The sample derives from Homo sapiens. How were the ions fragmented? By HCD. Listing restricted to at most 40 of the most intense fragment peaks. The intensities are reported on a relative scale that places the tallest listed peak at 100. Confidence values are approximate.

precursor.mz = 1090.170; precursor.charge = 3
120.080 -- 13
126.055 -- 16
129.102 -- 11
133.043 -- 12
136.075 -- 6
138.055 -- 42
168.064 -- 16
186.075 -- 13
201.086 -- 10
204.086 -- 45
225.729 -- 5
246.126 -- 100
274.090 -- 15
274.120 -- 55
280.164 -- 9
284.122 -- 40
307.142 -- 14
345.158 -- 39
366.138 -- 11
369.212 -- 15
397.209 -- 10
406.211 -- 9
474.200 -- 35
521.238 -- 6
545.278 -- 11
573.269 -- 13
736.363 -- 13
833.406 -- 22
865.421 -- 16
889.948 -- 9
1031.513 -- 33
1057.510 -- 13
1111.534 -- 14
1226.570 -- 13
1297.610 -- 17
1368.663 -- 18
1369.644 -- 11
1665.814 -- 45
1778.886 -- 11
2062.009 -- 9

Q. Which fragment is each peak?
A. 307.142 = y2 +C[Carbamidomethyl]K; 406.211 = y3 +V; 521.238 = y4 +D; 736.363 = y6 +SK; 1111.534 = y9 +FVE; 1226.570 = y10 +D; 1297.610 = y11 +A; 1665.814 = y15; 833.406 = y15^2+; 1778.886 = y16 +L; 889.948 = y16^2+; 2062.009 = y19 +PAD; 1031.513 = y19^2+; 274.120 = b2 +C[Carbamidomethyl]I; 345.158 = b3 +A; 474.200 = b4 +E; 573.269 = b5 +V; 129.102 = y1-H2O; 133.043 = a1; 246.126 = a2; 201.086 = int. AE; 284.122 = int. PAD; 369.212 = int. PSLA; 397.209 = int. PADL; 120.080 = imm F

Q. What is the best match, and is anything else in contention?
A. C[Carbamidomethyl]IAEVENDEM[Oxidation]PADLPSLAADFVESKDVC[Carbamidomethyl]K
Estimated probability: 90%

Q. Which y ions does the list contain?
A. y2, y3, y4, y6, y9, y10, y11, y15, y16 and y19.

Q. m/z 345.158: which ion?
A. The ion b3 accounts for m/z 345.158: the first 3 residues (CIA), charge 1+.

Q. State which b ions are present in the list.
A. b2, b3, b4 and b5.

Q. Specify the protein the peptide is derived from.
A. Albumin (ALB, P02768), residues 313 to 341.